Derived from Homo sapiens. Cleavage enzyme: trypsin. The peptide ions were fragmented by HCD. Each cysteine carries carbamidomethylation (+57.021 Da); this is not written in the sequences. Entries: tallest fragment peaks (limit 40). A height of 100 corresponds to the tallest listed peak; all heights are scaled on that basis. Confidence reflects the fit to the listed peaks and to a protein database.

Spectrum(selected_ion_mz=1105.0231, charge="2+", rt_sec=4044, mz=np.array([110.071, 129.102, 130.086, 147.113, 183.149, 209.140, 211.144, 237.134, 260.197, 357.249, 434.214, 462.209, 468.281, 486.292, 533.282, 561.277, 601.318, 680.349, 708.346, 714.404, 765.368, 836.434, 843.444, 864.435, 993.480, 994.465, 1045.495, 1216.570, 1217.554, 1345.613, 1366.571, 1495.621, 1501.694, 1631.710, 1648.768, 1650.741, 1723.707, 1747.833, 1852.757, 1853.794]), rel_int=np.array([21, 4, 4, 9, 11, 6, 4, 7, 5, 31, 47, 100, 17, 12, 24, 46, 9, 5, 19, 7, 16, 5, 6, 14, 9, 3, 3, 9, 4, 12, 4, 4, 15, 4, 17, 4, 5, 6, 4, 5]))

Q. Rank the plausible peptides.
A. {"(-17.03)-QNVHVFGVEGNSDELDEPIK": "high"}

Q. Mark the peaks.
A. b(4) (462.21), a(4) (434.21), b(5) (561.28), y(3) (357.25), a(5) (533.28), H immonium (110.07), b(6) (708.35), y(15) (1648.77), y(4)-18 (468.28), b(7) (765.37), y(14) (1501.69), b(8) (864.44), y(4) (486.29), y(12) (1345.61), internal PI-28 (183.15), y(5) (601.32), y(1) (147.11), y(11) (1216.57), b(9) (993.48), y(6) (714.40), internal VH (237.13), internal VH-28 (209.14), y(7) (843.44), y(16) (1747.83), y(2) (260.20), a(6) (680.35), internal PI (211.14), y(1)-18 (129.10), y(1)-17 (130.09), y(9) (1045.50)

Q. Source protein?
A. Threonine synthase-like 2 (THNSL2, Q86YJ6), residues 184 to 203.

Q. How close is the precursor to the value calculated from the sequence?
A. The expected m/z is 1105.0240, making the error -0.8 ppm.

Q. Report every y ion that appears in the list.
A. y1, y2, y3, y4, y5, y6, y7, y9, y11, y12, y14, y15 and y16.